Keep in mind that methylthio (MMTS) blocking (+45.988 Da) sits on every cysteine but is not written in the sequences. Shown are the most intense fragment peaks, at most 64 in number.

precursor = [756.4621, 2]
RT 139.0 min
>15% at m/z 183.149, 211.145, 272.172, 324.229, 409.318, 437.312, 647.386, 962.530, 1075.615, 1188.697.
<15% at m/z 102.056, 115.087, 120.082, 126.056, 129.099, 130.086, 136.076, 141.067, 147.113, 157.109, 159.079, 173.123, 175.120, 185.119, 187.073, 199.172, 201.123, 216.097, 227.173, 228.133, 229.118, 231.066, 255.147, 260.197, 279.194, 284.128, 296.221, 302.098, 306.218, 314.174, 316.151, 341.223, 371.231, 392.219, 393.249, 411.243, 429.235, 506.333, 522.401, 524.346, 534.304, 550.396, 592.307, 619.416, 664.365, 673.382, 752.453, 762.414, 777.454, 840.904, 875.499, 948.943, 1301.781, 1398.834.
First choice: IPLILSLDIYVPR (prob. 50%); IPLLLSLDIYVPR (prob. 50%)
Peak identities under the best match: 175.120 is y1; 272.172 is y2; 534.304 is y4; 647.386 is y5; 762.414 is y6; 875.499 is y7; 962.530 is y8; 1075.615 is y9; 1188.697 is y10; 1301.781 is y11; 1398.834 is y12; 211.145 is b2; 324.229 is b3; 437.312 is b4; 550.396 is b5; 157.109 is y1-18; 255.147 is y2-17; 306.218 is b3-18; 619.416 is b6-18; 183.149 is a2; 409.318 is a4; 522.401 is a5; 201.123 is LS internal; 229.118 is LD internal; 316.151 is SLD internal; 429.235 is LSLD internal; 524.346 is PLILS internal; 136.076 is imm Y

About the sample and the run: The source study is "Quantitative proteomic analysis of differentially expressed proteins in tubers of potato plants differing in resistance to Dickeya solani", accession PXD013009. The sample material stems from Solanum tuberosum. The protease here was trypsin. Mass spectrometer used: Q Exactive.